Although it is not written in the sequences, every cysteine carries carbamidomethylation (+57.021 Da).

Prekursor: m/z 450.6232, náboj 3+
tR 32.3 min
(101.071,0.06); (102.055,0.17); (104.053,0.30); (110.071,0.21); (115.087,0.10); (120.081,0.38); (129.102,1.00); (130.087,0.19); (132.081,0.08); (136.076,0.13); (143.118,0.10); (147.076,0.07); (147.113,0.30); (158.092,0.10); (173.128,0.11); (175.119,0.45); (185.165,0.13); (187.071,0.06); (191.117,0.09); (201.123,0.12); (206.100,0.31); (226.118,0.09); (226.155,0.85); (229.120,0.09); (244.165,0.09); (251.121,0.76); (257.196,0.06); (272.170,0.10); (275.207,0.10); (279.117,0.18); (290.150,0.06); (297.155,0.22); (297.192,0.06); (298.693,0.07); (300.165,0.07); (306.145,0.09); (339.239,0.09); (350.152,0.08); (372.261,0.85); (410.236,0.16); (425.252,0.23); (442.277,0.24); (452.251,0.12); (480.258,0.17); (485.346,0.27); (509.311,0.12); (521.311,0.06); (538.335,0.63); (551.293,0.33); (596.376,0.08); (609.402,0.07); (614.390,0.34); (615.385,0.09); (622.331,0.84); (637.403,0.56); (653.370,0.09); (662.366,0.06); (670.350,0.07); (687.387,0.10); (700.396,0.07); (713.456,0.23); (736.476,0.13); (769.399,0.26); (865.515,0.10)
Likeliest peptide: KPQALVVELPKK (0.98)
PTMs: none | Monoisotopic mass: 1348.8442 Da | Precursor error: +2.6 ppm | Cleavages seen: 9 of 11 | Precursor neutral mass: 1348.848 Da
Fragment matches: 147.113 [y1], 275.207 [y2], 372.261 [y3], 485.346 [y4], 614.390 [y5], 713.456 [y6], 226.155 [b2], 425.252 [b4], 538.335 [b5], 637.403 [b6], 736.476 [b7], 865.515 [b8], 129.102 [y1-H2O], 130.087 [y1-NH3], 257.196 [y2-H2O], 596.376 [y5-H2O], 298.693 [y5-H2O++], 521.311 [b5-NH3], 297.155 [int(PQA)], 339.239 [int(LPK)], 509.311 [int(PQALV)], 101.071 [imm(Q)], 102.055 [imm(E)]
Another precursor seems to contribute: MFAAYAAR (2+, m/z 450.72): 175.119 [y1], 279.117 [b2], 350.152 [b3], 480.258 [y4], 551.293 [y5], 622.331 [y6], 769.399 [y7]

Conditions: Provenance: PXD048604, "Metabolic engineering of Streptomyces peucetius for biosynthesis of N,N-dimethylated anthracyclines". Sample organism: Streptomyces peucetius subsp. caesius. Proteolysis was carried out with trypsin. Note that the data were acquired on Q Exactive HF with HCD fragmentation.